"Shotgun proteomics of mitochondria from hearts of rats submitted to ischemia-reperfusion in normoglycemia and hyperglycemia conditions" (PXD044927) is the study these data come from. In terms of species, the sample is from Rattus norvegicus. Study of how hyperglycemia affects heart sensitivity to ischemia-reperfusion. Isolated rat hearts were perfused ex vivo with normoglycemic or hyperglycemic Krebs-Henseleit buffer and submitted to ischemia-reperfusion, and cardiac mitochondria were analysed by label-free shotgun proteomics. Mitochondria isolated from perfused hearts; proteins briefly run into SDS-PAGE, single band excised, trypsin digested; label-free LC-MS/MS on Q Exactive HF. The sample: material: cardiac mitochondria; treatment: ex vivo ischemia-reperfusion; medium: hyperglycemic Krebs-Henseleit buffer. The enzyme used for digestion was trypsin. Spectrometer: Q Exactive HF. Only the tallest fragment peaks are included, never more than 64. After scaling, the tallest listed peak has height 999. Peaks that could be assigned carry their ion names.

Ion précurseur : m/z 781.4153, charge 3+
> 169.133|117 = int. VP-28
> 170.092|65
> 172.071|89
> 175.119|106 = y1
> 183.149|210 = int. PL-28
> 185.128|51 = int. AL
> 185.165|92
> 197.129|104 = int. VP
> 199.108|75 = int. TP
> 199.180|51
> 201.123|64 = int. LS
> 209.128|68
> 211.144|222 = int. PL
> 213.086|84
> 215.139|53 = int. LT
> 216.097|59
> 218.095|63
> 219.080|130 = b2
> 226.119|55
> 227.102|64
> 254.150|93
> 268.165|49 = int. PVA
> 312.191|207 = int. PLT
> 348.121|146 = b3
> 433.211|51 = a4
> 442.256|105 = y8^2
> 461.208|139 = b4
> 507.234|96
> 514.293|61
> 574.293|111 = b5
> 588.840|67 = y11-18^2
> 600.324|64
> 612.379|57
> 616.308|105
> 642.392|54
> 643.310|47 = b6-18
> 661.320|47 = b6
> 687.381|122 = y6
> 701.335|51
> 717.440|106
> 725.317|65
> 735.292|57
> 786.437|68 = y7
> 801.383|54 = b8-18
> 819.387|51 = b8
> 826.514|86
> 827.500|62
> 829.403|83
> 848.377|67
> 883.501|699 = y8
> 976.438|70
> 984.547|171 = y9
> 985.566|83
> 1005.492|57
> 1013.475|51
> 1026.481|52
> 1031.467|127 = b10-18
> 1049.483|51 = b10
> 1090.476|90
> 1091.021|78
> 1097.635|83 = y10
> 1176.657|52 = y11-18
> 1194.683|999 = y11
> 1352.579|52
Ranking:
1. M[Oxidation]AEILSGTETVPLTPVAQEALR (secure, 99%)
Explained intensity: 66%; Backbone bonds with an ion: 14 of 21; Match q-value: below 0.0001; From protein: Titin (Ttn, A0A8I5ZUN3); Observed mass: 2341.224 Da